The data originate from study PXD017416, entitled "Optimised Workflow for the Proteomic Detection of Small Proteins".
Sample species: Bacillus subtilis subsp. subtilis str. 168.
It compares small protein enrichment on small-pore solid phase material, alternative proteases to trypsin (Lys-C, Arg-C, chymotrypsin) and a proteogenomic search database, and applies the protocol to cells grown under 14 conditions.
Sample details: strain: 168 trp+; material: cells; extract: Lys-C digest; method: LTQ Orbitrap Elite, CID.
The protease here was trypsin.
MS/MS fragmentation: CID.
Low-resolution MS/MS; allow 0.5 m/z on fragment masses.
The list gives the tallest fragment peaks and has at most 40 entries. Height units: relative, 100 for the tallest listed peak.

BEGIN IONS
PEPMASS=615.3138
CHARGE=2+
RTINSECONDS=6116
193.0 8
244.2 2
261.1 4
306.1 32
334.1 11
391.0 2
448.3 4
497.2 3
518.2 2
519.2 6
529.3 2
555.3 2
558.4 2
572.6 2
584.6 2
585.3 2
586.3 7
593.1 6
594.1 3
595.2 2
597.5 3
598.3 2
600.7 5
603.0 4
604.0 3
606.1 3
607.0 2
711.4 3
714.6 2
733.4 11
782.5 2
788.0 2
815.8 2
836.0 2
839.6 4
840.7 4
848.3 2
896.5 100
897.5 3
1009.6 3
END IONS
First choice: [Carbamidomethyl]-YIYDVAGFPK
Estimated confidence: more likely than not, 80%
Other candidates: anything else (less likely, 20%)
Annotated peaks: 193.0 = a1+; 244.2 = y2+; 306.1 = a2+; 334.1 = b2+; 391.0 = y3+; 448.3 = y4+; 497.2 = b3+; 519.2 = y5+; 711.4 = b5+; 733.4 = y7+; 782.5 = b6+; 896.5 = y8+; 897.5 = y8+ 13C; 1009.6 = y9+